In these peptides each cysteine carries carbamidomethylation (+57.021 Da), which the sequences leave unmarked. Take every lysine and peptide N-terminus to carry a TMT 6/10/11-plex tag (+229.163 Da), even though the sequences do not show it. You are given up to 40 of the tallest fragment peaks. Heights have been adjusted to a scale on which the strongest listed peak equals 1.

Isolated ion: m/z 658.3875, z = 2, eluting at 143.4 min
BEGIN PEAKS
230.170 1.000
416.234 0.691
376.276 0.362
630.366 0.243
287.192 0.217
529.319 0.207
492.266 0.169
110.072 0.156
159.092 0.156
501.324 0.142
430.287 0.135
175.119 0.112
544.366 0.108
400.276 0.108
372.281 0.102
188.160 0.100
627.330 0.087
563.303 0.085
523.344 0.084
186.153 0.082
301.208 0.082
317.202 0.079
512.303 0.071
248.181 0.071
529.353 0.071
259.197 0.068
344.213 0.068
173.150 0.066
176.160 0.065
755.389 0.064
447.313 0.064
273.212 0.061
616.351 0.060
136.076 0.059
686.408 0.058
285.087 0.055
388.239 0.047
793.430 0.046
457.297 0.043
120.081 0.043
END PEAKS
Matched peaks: 376.276 is y1 +K | 523.344 is y2 +F | 686.408 is y3 +Y | 287.192 is b1 +G | 400.276 is b2 +L | 501.324 is b3 +T | 630.366 is b4 +E | 793.430 is b5 +Y | 259.197 is a1 | 372.281 is a2 | 120.081 is imm. F | 136.076 is imm. Y | 230.170 is whole tag
Matches:
1) GLTEYFK (prob. 99%)
Modified residues: only the fixed ones; Molecular formula: C57[13C]8H100N10[15N]2O16; Precursor error: +1.1 ppm; Bonds covered: 6 of 6; Observed mass: 1314.760 Da; Order not shown by the fragments: none

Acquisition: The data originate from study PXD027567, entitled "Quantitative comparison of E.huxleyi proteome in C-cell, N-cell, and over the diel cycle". Organism: Emiliania huxleyi. Protein digestion was performed with trypsin. Instrument and fragmentation method: Q Exactive HF, HCD.